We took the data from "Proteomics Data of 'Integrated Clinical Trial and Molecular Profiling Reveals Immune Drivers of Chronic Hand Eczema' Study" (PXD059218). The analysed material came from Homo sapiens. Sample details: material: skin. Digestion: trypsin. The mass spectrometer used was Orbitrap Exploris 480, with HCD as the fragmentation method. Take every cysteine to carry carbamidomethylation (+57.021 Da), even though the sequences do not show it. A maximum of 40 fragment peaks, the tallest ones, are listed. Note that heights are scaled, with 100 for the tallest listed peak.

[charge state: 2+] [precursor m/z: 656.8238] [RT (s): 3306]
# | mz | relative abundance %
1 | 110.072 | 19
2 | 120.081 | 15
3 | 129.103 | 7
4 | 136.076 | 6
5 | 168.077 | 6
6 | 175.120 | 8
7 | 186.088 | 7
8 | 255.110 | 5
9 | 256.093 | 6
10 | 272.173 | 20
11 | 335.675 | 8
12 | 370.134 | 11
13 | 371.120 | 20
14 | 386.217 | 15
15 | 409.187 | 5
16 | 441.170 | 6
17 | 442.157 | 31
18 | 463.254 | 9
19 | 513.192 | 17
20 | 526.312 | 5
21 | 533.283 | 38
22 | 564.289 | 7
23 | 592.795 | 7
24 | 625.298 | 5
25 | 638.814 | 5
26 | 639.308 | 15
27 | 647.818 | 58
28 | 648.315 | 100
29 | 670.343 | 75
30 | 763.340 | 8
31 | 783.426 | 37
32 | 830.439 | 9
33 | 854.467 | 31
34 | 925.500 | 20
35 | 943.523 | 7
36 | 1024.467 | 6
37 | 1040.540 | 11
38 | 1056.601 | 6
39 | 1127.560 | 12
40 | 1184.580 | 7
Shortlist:
#1 QGSDAALHFNPR: secure, 99%
Calculated mass: 1311.6320 Da | Precursor error: +0.8 ppm | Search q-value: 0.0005 | Source protein: Galectin-7 (LGALS7, P47929) | Protein positions: 43-54 | Organism: Homo sapiens | Cleavage: one end was not made by the enzyme | Stretches of unproven order: none
Annotated peaks:
648.32 precursor-NH3 2+
670.34 y5
647.82 precursor-H2O 2+
533.28 y4
783.43 y6
854.47 y7
442.16 b5-NH3
925.50 y8
272.17 y2
371.12 b4-NH3
110.07 H immonium
513.19 b6-NH3
386.22 y3
120.08 F immonium
1127.56 y10
370.13 b4-H2O
1040.54 y9
463.25 y8 2+
175.12 y1
763.34 b8-NH3
1184.58 y11
186.09 b2
564.29 y10 2+
592.80 y11 2+
441.17 b5-H2O
168.08 b2-H2O
256.09 b3-NH3
255.11 b3-H2O
625.30 b7-H2O